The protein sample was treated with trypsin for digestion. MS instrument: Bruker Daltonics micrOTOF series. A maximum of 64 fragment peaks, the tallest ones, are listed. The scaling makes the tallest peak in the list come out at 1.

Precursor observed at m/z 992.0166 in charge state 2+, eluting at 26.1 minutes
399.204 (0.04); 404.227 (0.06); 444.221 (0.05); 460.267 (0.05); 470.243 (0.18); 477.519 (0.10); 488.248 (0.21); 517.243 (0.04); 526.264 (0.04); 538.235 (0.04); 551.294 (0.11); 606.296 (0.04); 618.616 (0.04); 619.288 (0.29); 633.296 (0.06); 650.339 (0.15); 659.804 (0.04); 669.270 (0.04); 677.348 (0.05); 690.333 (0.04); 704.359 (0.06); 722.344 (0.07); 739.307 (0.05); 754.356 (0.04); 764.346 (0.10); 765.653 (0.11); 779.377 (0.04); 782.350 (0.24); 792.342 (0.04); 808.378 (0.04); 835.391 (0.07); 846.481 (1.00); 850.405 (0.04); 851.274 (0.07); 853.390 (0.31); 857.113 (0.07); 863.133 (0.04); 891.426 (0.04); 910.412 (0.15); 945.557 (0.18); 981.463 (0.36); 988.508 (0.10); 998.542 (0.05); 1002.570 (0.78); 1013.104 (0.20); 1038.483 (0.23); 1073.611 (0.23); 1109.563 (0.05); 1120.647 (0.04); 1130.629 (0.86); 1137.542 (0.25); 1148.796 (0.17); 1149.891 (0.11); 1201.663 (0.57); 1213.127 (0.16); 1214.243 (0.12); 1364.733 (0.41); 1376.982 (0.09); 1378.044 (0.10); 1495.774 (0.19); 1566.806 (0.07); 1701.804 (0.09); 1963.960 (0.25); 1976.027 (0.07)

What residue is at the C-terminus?
Arginine, R.

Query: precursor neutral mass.
That works out to 1982.019 Da: (m/z − 1.00728) × 2.

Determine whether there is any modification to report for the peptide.
The answer is no.

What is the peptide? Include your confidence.
ALMTAMYAGAGVPVVFTGAR 0.99

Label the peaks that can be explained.
846.481 y8
1130.629 y12
1002.570 y10
1201.663 y13
1364.733 y14
981.463 b10
853.390 b8
619.288 b6
1137.542 b12
782.350 b7
1038.483 b11
1073.611 y11
488.248 b5
1495.774 y15
945.557 y9
470.243 b5-H2O
910.412 b9
551.294 y5
764.346 b7-H2O
835.391 b8-H2O
1566.806 y16
404.227 y4
754.356 a7
891.426 y18-NH3 2+
399.204 b4-H2O

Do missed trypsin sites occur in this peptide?
None were missed.

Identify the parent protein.
Apple domain-containing protein (P43SY_009995, A0AAD5Q515, Pythium insidiosum), residues 274 to 293.